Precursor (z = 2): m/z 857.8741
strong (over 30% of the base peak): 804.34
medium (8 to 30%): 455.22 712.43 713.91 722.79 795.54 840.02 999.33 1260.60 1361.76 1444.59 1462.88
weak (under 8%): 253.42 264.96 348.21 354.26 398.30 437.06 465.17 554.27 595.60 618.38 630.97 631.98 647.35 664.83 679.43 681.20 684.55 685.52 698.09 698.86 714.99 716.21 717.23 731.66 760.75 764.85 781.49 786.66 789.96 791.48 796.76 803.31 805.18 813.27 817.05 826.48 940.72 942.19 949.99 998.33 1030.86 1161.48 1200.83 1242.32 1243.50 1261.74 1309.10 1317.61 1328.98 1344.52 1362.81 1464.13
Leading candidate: SYFGNM(+15.99)GPQYVTTYA [near certain, 99%]
PTMs: oxidation on M6; Bond coverage: 5 of 14; Precursor neutral mass: 1713.734 Da
Identified fragments: 1260.60 [y_11 or b_11] | 455.22 [b_4 or y_4] | 1444.59 [b_13-H2O] | 999.33 [y_9] | 1361.76 [b_12] | 998.33 [b_9] | 1317.61 [y_12] | 1344.52 [b_12-NH3] | 1362.81 [b_12 13C] | 554.27 [y_5] | 1161.48 [b_10] | 354.26 [y_3]

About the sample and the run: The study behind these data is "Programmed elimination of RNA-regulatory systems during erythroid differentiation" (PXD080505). The study's record names Homo sapiens and Mus musculus. Recorded for this sample: material: sorted blood reticulocytes; method: TMT multiplexed, SPS-MS3 with FAIMS; fraction: BPRP fraction 08. Peptides were produced with trypsin as the protease. Ions fragmented via CID. Fragment masses are of low resolution, good to about 0.5 m/z.